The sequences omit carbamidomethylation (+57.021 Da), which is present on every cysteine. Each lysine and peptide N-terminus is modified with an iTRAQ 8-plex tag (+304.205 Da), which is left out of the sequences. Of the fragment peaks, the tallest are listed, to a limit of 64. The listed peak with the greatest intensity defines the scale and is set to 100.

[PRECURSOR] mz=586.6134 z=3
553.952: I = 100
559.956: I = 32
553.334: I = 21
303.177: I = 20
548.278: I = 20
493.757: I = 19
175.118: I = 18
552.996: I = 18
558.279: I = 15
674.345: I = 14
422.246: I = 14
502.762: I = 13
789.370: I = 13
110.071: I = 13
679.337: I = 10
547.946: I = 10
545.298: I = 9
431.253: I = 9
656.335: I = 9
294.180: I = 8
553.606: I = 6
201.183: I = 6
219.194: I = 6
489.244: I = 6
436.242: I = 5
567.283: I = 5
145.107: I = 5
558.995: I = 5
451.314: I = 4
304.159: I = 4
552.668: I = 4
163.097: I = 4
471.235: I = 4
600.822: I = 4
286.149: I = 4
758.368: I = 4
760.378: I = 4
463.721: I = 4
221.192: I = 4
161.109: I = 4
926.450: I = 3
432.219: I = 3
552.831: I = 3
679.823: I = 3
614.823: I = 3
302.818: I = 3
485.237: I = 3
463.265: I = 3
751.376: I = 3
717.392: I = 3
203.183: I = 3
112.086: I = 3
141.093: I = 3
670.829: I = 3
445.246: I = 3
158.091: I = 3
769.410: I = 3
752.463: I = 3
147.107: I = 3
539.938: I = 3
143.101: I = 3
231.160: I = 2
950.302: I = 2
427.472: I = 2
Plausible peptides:
1. RGS[Phospho]FHDEIEQR (high)
PTMs: phosphorylation on S3
Chemical formula: C64[13C]7H113N23[15N]O26P
Theoretical neutral mass: 1756.8201 Da
Error: -1.0 ppm
Share of listed intensity explained: 51%
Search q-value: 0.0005
From protein: PHD-type domain-containing protein (PTTT1_LOCUS10747, A0A8J9SYE7)
Protein positions: 686-696
Precursor neutral mass: 1756.818 Da
Order taken from the database: G2-F4
Fragment matches: 110.071 imm(H) | 112.086 imm(R-17) | 158.091 y1-17 | 175.118 y1 | 231.160 b1^2+ | 286.149 y2-17 | 294.180 b3-98^2+ | 303.177 y2 | 432.219 y3 | 436.242 b5-98^2+ | 463.721 y7^2+ | 485.237 b5^2+ | 493.757 b6-98^2+ | 545.298 y4 | 553.952 parent-98^3+ | 558.279 b7-98^2+ | 614.823 b8-98^2+ | 656.335 y5-18 | 674.345 y5 | 679.337 b9-98^2+ | 789.370 y6

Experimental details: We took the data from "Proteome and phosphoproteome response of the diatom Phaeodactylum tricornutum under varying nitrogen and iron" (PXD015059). Sampled organism(s): Phaeodactylum tricornutum. Sample conditions: material: cells. Protease for the digest: trypsin. The spectra were recorded on LTQ Orbitrap Velos.